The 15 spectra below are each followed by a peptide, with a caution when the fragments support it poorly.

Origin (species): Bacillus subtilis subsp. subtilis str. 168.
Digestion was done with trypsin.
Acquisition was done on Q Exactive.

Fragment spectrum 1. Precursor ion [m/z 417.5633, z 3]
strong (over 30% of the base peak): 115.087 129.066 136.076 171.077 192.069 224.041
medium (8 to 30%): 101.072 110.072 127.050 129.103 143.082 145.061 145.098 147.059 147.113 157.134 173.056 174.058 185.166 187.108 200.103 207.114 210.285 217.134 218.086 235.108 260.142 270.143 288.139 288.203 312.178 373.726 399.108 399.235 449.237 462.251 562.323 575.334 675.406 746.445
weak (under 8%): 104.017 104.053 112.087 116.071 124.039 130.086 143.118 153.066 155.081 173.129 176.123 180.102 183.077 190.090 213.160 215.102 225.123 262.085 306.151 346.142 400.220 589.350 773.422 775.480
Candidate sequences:
1) AAQAYALLHHR	near certain
Monoisotopic mass: 1249.6680 Da | Error: +0.1 ppm | Cleavages seen: 6 of 10 | Residues whose order the peaks leave open: Q3-Y5, H10-R11
Peak annotations: 312.178 -> y2+, 449.237 -> y3+, 225.123 -> y3++, 562.323 -> y4+, 675.406 -> y5+, 746.445 -> y6+, 373.726 -> y6++, 143.082 -> b2+, 115.087 -> a2+, 101.072 -> imm(Q), 110.072 -> imm(H), 112.087 -> imm(R-NH3), 136.076 -> imm(Y)

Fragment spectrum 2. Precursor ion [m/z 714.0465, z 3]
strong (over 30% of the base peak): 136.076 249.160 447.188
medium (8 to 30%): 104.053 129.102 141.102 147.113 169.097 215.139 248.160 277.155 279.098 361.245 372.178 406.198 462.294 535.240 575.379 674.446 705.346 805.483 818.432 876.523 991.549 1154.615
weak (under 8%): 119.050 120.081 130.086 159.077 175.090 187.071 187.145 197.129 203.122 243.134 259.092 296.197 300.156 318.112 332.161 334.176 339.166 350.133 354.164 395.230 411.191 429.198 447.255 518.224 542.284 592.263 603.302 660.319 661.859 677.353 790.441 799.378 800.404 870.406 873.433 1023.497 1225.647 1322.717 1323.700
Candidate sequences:
1) YIEELGLPAYDAMVLTLTK	near certain
Monoisotopic mass: 2139.1173 Da | Error: +0.2 ppm | Cleavages seen: 16 of 18 | Residues whose order the peaks leave open: Y1-I2, L5-G6
Peak annotations: 147.113 -> y1+, 248.160 -> y2+, 361.245 -> y3+, 462.294 -> y4+, 575.379 -> y5+, 674.446 -> y6+, 805.483 -> y7+, 876.523 -> y8+, 991.549 -> y9+, 1154.615 -> y10+, 1225.647 -> y11+, 1322.717 -> y12+, 661.859 -> y12++, 277.155 -> b2+, 406.198 -> b3+, 535.240 -> b4+, 705.346 -> b6+, 818.432 -> b7+, 129.102 -> y1-H2O+, 130.086 -> y1-NH3+, 249.160 -> a2+, 677.353 -> a6+, 790.441 -> a7+, 141.102 -> PA-CO internal, 159.077 -> DA-CO internal, 169.097 -> PA internal, 187.071 -> DA internal, 187.145 -> LT-CO internal, 197.129 -> LT-H2O internal, 215.139 -> LT internal, 243.134 -> IE internal, 259.092 -> EE internal, 279.098 -> YD internal, 300.156 -> ELG internal, 318.112 -> DAM internal, 332.161 -> PAY internal, 350.133 -> AYD internal, 354.164 -> IEE-H2O internal, 372.178 -> IEE internal, 429.198 -> EELG internal, 447.188 -> PAYD internal, 518.224 -> PAYDA internal, 104.053 -> imm(M), 136.076 -> imm(Y)

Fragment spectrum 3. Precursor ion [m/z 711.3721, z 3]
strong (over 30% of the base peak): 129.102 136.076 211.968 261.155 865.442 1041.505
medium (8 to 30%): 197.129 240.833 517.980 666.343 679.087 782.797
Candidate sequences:
1) DEAIHGVYVGLLAQEIYNK	toss-up
Peak annotations: 261.155 -> y2+, 666.343 -> y5+, 865.442 -> y7+, 1041.505 -> b10+, 129.102 -> y1-H2O+, 136.076 -> imm(Y)

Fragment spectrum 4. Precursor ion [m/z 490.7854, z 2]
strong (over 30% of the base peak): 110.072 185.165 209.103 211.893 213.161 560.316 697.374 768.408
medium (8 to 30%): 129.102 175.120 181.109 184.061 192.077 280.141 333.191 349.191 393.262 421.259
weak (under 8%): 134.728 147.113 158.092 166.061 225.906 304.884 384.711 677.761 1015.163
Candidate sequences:
1) VIAHAGVASR	near certain
Monoisotopic mass: 979.5563 Da | Error: -0.1 ppm | Cleavages seen: 5 of 9 | Residues whose order the peaks leave open: V1-I2, A5-V7, A8-S9
Peak annotations: 175.120 -> y1+, 333.191 -> y3+, 560.316 -> y6+, 697.374 -> y7+, 349.191 -> y7++, 768.408 -> y8+, 384.711 -> y8++, 213.161 -> b2+, 421.259 -> b4+, 158.092 -> y1-NH3+, 185.165 -> a2+, 393.262 -> a4+, 181.109 -> AH-CO internal, 209.103 -> AH internal, 280.141 -> AHA internal, 110.072 -> imm(H)

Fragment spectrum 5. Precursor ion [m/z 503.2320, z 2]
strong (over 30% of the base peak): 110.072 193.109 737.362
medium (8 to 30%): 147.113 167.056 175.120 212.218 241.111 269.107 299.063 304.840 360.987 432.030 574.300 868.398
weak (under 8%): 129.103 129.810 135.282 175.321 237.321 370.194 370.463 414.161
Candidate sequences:
1) HMYGVNER	near certain
Monoisotopic mass: 1004.4498 Da | Error: -0.3 ppm | Cleavages seen: 4 of 7 | Residues whose order the peaks leave open: G4-E7
Peak annotations: 175.120 -> y1+, 574.300 -> y5+, 737.362 -> y6+, 868.398 -> y7+, 269.107 -> b2+, 414.161 -> b3-H2O+, 241.111 -> a2+, 110.072 -> imm(H)

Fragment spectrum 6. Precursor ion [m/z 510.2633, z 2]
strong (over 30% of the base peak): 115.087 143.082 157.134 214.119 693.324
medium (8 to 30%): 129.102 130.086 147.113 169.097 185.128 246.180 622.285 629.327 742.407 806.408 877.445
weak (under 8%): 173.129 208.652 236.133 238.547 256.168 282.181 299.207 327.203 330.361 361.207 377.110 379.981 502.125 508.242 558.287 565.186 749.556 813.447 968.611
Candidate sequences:
1) AAALANM(+15.99)DVK	near certain
Monoisotopic mass: 1018.5117 Da | Error: +0.3 ppm | Cleavages seen: 8 of 9 | Residues whose order the peaks leave open: none
Peak annotations: 147.113 -> y1+, 246.180 -> y2+, 361.207 -> y3+, 508.242 -> y4+, 622.285 -> y5+, 693.324 -> y6+, 806.408 -> y7+, 877.445 -> y8+, 143.082 -> b2+, 214.119 -> b3+, 327.203 -> b4+, 129.102 -> y1-H2O+, 130.086 -> y1-NH3+, 558.287 -> y5-CH4SO+, 629.327 -> y6-CH4SO+, 742.407 -> y7-CH4SO+, 813.447 -> y8-CH4SO+, 115.087 -> a2+, 299.207 -> a4+, 157.134 -> AL-CO internal, 185.128 -> AL internal, 256.168 -> AAL internal, 377.110 -> NM(+15.99)D internal

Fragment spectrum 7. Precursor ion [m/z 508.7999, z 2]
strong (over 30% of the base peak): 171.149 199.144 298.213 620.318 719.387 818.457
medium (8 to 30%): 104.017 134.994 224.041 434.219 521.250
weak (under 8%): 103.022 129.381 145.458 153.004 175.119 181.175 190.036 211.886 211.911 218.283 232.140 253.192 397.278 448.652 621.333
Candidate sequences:
1) VVVVVSAMGR	near certain
Monoisotopic mass: 1015.5848 Da | Error: +0.4 ppm | Cleavages seen: 7 of 9 | Residues whose order the peaks leave open: A7-M8
Peak annotations: 175.119 -> y1+, 232.140 -> y2+, 434.219 -> y4+, 521.250 -> y5+, 620.318 -> y6+, 719.387 -> y7+, 818.457 -> y8+, 199.144 -> b2+, 298.213 -> b3+, 397.278 -> b4+, 171.149 -> a2+

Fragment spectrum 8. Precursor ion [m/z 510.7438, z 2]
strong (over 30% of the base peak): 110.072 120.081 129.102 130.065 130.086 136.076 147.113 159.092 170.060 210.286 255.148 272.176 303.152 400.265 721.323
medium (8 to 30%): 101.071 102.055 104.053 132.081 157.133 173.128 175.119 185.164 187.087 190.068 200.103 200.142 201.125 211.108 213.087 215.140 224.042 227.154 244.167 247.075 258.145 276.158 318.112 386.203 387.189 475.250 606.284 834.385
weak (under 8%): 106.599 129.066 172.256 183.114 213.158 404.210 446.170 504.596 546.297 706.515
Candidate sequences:
1) WIDMAQEK	near certain
Monoisotopic mass: 1019.4746 Da | Error: -1.5 ppm | Cleavages seen: 6 of 7 | Residues whose order the peaks leave open: W1-I2
Peak annotations: 147.113 -> y1+, 276.158 -> y2+, 404.210 -> y3+, 475.250 -> y4+, 606.284 -> y5+, 721.323 -> y6+, 129.102 -> y1-H2O+, 130.086 -> y1-NH3+, 258.145 -> y2-H2O+, 386.203 -> y3-H2O+, 387.189 -> y3-NH3+, 272.176 -> a2+, 318.112 -> DMA internal, 446.170 -> DMAQ internal, 101.071 -> imm(Q), 102.055 -> imm(E), 104.053 -> imm(M), 159.092 -> imm(W)

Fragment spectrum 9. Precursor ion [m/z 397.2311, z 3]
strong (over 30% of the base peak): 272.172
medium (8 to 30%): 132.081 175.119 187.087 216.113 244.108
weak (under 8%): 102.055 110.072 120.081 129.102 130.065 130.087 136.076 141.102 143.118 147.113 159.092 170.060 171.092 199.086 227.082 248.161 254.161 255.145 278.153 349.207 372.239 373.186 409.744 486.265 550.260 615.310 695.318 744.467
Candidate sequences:
1) RTDIELITTK	very likely
Monoisotopic mass: 1188.6714 Da | Error: +0.1 ppm | Cleavages seen: 6 of 9 | Residues whose order the peaks leave open: R1-D3
Peak annotations: 147.113 -> y1+, 248.161 -> y2+, 349.207 -> y3+, 373.186 -> b3+, 486.265 -> b4+, 615.310 -> b5+, 129.102 -> y1-H2O+, 130.087 -> y1-NH3+, 102.055 -> imm(E)

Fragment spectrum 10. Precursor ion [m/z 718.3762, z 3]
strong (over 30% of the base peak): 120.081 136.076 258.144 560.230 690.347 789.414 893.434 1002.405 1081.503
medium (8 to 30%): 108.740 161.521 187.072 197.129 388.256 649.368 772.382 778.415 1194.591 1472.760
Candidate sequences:
1) QLGDYLVVAISTDEFNLQK	very likely
Monoisotopic mass: 2152.1052 Da | Error: +0.7 ppm | Cleavages seen: 8 of 18 | Residues whose order the peaks leave open: Q1-L6, V8-A9, S11-T12, F15-N16, L17-K19
Peak annotations: 388.256 -> y3+, 649.368 -> y5+, 778.415 -> y6+, 893.434 -> y7+, 1081.503 -> y9+, 1194.591 -> y10+, 690.347 -> b6+, 789.414 -> b7+, 258.144 -> y2-NH3+, 560.230 -> b5-NH3+, 772.382 -> b7-NH3+, 120.081 -> imm(F), 136.076 -> imm(Y)

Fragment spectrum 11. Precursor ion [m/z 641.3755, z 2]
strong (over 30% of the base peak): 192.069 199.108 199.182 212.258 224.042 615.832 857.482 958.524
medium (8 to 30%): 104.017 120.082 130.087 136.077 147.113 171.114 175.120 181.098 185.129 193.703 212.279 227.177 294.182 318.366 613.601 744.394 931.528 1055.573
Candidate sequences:
1) ILPTIIASYYK	near certain
Monoisotopic mass: 1280.7380 Da | Error: -1.2 ppm | Cleavages seen: 5 of 10 | Residues whose order the peaks leave open: I6-Y10
Peak annotations: 147.113 -> y1+, 744.394 -> y6+, 857.482 -> y7+, 958.524 -> y8+, 1055.573 -> y9+, 227.177 -> b2+, 130.087 -> y1-NH3+, 199.182 -> a2+, 136.077 -> imm(Y)

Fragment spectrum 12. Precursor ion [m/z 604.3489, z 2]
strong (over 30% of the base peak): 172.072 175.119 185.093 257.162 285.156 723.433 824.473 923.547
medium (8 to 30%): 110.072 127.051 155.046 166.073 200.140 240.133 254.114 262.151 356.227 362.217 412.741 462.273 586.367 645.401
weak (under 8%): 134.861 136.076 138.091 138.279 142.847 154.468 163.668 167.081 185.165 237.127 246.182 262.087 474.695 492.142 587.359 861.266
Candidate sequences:
1) GNIVTHANILR	near certain
Monoisotopic mass: 1206.6833 Da | Error: -0.0 ppm | Cleavages seen: 6 of 10 | Residues whose order the peaks leave open: G1-N2, A7-L10
Peak annotations: 175.119 -> y1+, 586.367 -> y5+, 723.433 -> y6+, 362.217 -> y6++, 824.473 -> y7+, 412.741 -> y7++, 923.547 -> y8+, 462.273 -> y8++, 172.072 -> b2+, 285.156 -> b3+, 155.046 -> b2-NH3+, 257.162 -> a3+, 110.072 -> imm(H)

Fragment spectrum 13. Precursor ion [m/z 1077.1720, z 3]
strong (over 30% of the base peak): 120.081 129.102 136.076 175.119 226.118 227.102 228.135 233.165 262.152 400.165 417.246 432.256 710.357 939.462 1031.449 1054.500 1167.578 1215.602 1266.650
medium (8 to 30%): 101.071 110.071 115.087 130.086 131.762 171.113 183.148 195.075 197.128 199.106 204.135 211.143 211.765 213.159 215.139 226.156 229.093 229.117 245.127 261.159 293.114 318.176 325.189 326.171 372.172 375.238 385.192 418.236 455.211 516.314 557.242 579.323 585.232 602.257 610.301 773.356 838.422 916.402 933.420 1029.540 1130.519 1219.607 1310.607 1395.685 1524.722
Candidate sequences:
1) VQMDNLTMPQC[+71.0371]PLYEEVLDTQMFGLSR	very likely
Peak annotations: 175.119 -> y1+, 262.152 -> y2+, 375.238 -> y3+, 432.256 -> y4+, 579.323 -> y5+, 710.357 -> y6+, 838.422 -> y7+, 939.462 -> y8+, 1054.500 -> y9+, 1167.578 -> y10+, 1266.650 -> y11+, 1395.685 -> y12+, 1524.722 -> y13+, 228.135 -> b2+, 933.420 -> b8+, 245.127 -> y2-NH3+, 916.402 -> b8-NH3+, 171.113 -> GL internal, 183.148 -> PL-CO internal, 197.128 -> LT-H2O internal, 211.143 -> PL internal, 213.159 -> VL internal, 215.139 -> LT internal, 226.118 -> PQ internal, 229.117 -> EV internal, 293.114 -> YE internal, 385.192 -> C[+71.0371]PL internal, 400.165 -> PQC[+71.0371] internal, 610.301 -> PQC[+71.0371]PL internal, 101.071 -> imm(Q), 120.081 -> imm(F), 136.076 -> imm(Y)

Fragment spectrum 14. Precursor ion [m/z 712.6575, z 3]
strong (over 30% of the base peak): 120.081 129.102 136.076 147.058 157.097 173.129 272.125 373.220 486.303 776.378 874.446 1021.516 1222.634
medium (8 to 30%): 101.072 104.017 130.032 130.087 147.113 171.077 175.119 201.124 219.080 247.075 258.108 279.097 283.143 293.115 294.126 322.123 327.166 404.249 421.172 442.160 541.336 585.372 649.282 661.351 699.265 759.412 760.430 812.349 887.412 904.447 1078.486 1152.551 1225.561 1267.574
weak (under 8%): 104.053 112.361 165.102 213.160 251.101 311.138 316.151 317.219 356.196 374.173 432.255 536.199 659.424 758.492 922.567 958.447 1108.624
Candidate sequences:
1) YDYEQLVFC[+71.0371]QDEQSGLK	very likely
Peak annotations: 147.113 -> y1+, 317.219 -> y3+, 404.249 -> y4+, 661.351 -> y6+, 776.378 -> y7+, 904.447 -> y8+, 1078.486 -> y9+, 1225.561 -> y10+, 279.097 -> b2+, 442.160 -> b3+, 699.265 -> b5+, 812.349 -> b6+, 129.102 -> y1-H2O+, 130.087 -> y1-NH3+, 887.412 -> y8-NH3+, 251.101 -> a2+, 421.172 -> YEQ internal, 536.199 -> DYEQ internal, 101.072 -> imm(Q), 120.081 -> imm(F), 136.076 -> imm(Y)

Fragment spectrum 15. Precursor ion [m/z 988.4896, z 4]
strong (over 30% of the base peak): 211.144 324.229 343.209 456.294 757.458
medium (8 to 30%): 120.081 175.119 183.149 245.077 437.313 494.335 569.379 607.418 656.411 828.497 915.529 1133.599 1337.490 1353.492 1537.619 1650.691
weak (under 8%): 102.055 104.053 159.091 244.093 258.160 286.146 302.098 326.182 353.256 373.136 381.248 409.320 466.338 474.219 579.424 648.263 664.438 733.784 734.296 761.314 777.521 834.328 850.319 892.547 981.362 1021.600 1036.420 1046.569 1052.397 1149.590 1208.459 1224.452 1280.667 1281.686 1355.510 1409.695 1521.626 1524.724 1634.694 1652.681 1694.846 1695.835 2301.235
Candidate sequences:
1) WVGMC[+71.0371]GEM[+15.9949]AGDEIAIPILLGLGLDEFSMSATSILPAR	very likely
Peak annotations: 175.119 -> y1+, 343.209 -> y3+, 456.294 -> y4+, 569.379 -> y5+, 656.411 -> y6+, 757.458 -> y7+, 828.497 -> y8+, 915.529 -> y9+, 1046.569 -> y10+, 1133.599 -> y11+, 1280.667 -> y12+, 1409.695 -> y13+, 1524.724 -> y14+, 1694.846 -> y16+, 2301.235 -> y22+, 474.219 -> b4+, 648.263 -> b5+, 834.328 -> b7+, 981.362 -> b8+, 1052.397 -> b9+, 1224.452 -> b11+, 1353.492 -> b12+, 1537.619 -> b14+, 1650.691 -> b15+, 326.182 -> y3-NH3+, 258.160 -> a2+, 183.149 -> IP-CO internal, 211.144 -> IP internal, 244.093 -> AGD internal, 245.077 -> DE internal, 302.098 -> GDE internal, 324.229 -> IPI internal, 373.136 -> AGDE internal, 437.313 -> IPIL internal, 494.335 -> PILLG internal, 607.418 -> PILLGL internal, 102.055 -> imm(E), 104.053 -> imm(M), 120.081 -> imm(F), 159.091 -> imm(W)